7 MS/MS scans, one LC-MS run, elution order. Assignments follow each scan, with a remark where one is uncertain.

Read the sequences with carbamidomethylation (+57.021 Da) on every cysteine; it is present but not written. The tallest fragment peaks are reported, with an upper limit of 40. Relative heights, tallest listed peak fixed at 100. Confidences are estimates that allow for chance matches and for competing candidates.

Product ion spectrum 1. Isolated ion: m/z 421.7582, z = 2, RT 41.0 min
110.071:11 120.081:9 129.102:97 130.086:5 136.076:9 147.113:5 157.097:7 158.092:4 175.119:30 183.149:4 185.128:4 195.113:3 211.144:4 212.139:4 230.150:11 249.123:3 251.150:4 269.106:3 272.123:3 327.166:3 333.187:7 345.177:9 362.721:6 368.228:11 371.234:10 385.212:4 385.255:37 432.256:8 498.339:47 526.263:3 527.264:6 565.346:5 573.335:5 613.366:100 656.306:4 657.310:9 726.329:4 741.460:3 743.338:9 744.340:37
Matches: {"TKDIPIR": "very likely, 85%"}
Elemental formula: C37H67N11O11 | Error: -0.4 ppm | Explained intensity: 52% | Order not shown by the fragments: P5-I6
Peak labels:
613.37	y5
498.34	y4
385.26	y3
175.12	y1
230.15	b2
368.23	y3-NH3
371.23	y6^2
345.18	b3
362.72	y6-NH3^2
212.14	b2-H2O
211.14	int IP
158.09	y1-NH3
183.15	int IP-CO
327.17	b3-H2O
741.46	y6

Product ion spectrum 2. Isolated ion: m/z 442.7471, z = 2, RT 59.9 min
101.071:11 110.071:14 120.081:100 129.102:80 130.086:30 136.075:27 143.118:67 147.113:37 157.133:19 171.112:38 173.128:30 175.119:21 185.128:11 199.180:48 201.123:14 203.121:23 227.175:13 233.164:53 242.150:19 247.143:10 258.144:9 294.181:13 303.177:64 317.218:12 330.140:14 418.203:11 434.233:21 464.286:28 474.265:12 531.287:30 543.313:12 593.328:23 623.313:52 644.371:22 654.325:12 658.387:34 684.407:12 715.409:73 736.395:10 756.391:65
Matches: {"KYEFGLK": "very likely, 95%"}
Elemental formula: C43H65N9O11 | Error: -0.8 ppm | Explained intensity: 35% | Order not shown by the fragments: G5-L6
Peak labels:
120.08	imm. F
129.10	y1-H2O
756.39	y6
147.11	y1
130.09	y1-NH3
464.29	y4
136.08	imm. Y
593.33	y5
434.23	precursor-NH3^2
317.22	y3

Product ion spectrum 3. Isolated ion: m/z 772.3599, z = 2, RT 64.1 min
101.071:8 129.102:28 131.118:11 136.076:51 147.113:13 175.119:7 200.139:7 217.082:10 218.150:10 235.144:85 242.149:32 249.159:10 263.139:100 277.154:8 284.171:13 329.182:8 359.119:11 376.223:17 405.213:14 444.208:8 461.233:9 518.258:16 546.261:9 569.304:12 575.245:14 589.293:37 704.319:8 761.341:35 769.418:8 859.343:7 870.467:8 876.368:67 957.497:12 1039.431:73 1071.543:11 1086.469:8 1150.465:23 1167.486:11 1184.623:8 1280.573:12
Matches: not identified

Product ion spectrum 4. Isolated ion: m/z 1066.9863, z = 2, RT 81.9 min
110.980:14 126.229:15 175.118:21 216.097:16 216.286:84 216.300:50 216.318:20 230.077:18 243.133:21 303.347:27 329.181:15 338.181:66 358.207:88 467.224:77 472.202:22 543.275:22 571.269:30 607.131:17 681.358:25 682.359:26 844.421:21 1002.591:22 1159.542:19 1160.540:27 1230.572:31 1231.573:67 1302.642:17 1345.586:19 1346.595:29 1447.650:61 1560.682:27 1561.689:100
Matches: unidentified

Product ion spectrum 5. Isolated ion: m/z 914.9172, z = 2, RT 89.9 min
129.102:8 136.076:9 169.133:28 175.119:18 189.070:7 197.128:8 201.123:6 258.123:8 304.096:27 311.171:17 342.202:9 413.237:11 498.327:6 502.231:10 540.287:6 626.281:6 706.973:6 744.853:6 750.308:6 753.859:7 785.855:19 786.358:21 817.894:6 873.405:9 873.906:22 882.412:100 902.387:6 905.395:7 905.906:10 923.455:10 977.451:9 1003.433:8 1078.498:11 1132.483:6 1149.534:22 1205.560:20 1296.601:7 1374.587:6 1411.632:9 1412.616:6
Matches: unknown

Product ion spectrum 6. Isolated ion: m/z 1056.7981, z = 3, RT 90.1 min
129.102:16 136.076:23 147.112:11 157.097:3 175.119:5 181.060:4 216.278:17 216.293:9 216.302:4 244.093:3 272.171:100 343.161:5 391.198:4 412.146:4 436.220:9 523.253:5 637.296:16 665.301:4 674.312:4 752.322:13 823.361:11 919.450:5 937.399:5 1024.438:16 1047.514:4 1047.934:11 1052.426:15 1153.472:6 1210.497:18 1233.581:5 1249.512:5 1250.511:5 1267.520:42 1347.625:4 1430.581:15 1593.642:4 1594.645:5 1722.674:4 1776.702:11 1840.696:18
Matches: not identified

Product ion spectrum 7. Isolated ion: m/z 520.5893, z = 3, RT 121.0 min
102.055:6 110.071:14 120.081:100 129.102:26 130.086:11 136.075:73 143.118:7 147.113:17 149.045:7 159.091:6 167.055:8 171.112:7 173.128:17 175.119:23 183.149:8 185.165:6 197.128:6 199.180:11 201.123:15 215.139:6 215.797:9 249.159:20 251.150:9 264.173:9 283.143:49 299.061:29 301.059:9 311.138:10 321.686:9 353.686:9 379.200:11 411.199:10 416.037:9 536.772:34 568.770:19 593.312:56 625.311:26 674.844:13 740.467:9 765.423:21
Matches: {"FYLSLDDDLM[+15.9949]RR": "likely, 80%"}
Peak labels:
120.08	imm. F
136.08	imm. Y
593.31	y10-CH4SO^2
283.14	a2
536.77	y9-CH4SO^2
625.31	y10^2
175.12	y1
568.77	y9^2
173.13	int LS-CO
201.12	int LS
379.20	y6-CH4SO^2
311.14	b2
411.20	y6^2
353.69	y5^2
321.69	y5-CH4SO^2

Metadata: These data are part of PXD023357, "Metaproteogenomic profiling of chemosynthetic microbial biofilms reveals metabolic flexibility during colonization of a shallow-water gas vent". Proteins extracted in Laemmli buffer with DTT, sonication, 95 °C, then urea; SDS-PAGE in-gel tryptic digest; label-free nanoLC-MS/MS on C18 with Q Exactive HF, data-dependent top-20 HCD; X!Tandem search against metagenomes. Sample conditions: organism: microbial mat metagenome (Epsilon- and Gammaproteobacteria); material: filamentous microbial biofilm; setting: shallow-water marine gas vent, about 3 m depth; extract: total protein, Laemmli buffer and urea, in-gel trypsin digest; method: label-free nanoLC-MS/MS, C18, Q Exactive HF, data-dependent acquisition. Cleavage enzyme: trypsin.